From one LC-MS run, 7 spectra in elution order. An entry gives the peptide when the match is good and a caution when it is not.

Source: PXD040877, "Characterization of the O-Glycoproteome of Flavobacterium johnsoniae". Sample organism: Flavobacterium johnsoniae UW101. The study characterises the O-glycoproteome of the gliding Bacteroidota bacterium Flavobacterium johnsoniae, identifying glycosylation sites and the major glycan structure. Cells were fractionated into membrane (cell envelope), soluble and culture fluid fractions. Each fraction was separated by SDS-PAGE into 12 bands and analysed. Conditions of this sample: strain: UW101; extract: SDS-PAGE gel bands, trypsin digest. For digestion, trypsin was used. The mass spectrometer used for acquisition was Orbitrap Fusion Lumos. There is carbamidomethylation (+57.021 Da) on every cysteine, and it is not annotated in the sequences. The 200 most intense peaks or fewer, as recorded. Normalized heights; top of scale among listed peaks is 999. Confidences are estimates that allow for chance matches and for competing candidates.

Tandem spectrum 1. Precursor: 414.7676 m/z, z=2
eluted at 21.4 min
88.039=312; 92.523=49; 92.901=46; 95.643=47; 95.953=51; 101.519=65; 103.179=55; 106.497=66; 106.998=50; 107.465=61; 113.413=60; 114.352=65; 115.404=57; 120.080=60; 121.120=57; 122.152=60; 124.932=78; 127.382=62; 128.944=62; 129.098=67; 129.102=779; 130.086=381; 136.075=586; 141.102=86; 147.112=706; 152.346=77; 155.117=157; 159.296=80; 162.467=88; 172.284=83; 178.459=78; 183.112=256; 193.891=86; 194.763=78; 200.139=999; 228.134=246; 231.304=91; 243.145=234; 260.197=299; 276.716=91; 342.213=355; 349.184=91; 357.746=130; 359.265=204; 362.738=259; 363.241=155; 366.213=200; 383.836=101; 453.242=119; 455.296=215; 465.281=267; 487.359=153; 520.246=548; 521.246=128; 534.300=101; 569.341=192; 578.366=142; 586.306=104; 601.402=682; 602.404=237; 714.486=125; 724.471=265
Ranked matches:
#1 NLNKVIK, probability 0.95
Species: Flavobacterium johnsoniae
Peak labels:
- y1, 147.112
- y2, 260.197
- y3, 359.265
- y4, 487.359
- y5, 601.402
- y6, 714.486
- y6(2+), 357.746
- b2, 228.134
- b5, 569.341
- y1-18, 129.102
- y1-17, 130.086
- b4-17, 453.242
- a2, 200.139
- internal NKV, 342.213
- internal LNKV, 455.296
- y5 13C, 602.404

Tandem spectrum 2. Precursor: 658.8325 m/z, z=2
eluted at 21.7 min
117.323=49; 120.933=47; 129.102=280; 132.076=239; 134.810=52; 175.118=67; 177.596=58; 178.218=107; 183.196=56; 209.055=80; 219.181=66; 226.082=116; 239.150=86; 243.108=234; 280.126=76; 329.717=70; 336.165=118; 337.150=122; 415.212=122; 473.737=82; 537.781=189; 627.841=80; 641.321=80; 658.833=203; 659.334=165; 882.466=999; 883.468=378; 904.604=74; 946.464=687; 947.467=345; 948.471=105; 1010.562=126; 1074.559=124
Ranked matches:
#1 NQKPDM(ox)VIAER, probability 0.70
Peak labels:
- y1, 175.118
- y8, 946.464
- y8(2+), 473.737
- y9, 1074.559
- y9(2+), 537.781
- b2, 243.108
- y8-64, 882.466
- y9-64, 1010.562
- b2-17, 226.082
- precursor(2+), 658.833
- precursor(2+) 13C, 659.334
- y8-64 13C, 883.468
- y8 13C, 947.467
- y8 13C2, 948.471

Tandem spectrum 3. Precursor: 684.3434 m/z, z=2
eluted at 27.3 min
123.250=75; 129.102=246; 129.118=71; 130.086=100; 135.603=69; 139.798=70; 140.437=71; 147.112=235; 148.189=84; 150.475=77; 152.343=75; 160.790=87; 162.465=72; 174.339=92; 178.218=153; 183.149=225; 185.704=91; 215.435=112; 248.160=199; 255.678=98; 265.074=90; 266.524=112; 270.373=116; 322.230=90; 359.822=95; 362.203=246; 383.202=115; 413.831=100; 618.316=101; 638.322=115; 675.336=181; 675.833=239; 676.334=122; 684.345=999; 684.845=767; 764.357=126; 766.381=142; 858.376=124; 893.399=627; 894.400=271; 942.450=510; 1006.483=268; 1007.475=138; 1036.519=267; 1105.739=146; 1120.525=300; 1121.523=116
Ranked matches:
#1 DRLSYEEINTK, probability 0.85
Species: Flavobacterium johnsoniae
Peak labels:
- y1, 147.112
- y2, 248.160
- y3, 362.203
- b6, 764.357
- b7, 893.399
- b8, 1006.483
- b9, 1120.525
- y1-18, 129.102
- y1-17, 130.086
- y10-17(2+), 618.316
- precursor-18(2+), 675.336
- precursor-17(2+), 675.833
- precursor(2+), 684.345
- precursor-17(2+) 13C, 676.334
- precursor(2+) 13C, 684.845
- b7 13C, 894.400
- b9 13C, 1121.523

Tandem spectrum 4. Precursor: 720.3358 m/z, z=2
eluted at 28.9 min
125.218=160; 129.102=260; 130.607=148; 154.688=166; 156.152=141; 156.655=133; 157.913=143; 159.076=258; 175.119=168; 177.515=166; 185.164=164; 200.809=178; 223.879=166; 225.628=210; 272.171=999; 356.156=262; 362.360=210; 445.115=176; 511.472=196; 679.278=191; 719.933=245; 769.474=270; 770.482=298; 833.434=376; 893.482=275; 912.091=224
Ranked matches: no confident match

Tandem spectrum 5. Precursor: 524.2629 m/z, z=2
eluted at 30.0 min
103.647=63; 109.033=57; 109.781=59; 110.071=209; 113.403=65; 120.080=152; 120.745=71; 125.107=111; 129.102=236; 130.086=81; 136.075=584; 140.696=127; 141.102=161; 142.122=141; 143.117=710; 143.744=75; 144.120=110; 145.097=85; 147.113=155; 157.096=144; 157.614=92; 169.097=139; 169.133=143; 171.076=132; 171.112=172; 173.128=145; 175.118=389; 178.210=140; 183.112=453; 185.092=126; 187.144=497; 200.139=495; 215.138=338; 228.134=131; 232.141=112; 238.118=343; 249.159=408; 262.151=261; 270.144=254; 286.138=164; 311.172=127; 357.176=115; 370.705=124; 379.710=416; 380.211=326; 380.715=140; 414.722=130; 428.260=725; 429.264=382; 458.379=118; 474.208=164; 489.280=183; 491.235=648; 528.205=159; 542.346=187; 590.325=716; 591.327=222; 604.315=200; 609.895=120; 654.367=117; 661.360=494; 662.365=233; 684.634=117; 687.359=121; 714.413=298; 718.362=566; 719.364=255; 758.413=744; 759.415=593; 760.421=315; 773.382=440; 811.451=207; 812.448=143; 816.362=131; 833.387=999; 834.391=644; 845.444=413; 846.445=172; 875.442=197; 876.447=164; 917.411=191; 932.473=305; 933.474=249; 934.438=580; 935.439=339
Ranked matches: unidentified
Part of the spectrum fits: LSSPATLNSR, 2+, precursor 523.28. Ions: y1 175.118, y2 262.151, y4 489.280, y5 590.325, y6 661.360, y7 758.413, y8 845.444, y9 932.473

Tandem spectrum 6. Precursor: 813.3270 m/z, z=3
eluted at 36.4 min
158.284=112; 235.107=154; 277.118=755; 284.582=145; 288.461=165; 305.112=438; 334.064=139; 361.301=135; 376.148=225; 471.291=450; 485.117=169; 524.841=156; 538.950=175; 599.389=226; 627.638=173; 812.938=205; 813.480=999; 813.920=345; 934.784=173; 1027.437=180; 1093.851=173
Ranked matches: no peptide assigned

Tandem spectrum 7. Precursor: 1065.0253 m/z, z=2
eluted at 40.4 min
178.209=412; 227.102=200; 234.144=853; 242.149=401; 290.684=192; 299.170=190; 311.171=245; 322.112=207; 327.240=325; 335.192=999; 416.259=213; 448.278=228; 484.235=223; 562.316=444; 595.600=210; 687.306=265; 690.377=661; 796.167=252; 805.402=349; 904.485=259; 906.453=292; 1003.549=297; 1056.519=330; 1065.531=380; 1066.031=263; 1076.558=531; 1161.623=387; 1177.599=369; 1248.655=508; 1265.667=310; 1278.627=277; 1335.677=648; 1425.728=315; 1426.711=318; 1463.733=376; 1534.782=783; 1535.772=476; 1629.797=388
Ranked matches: none found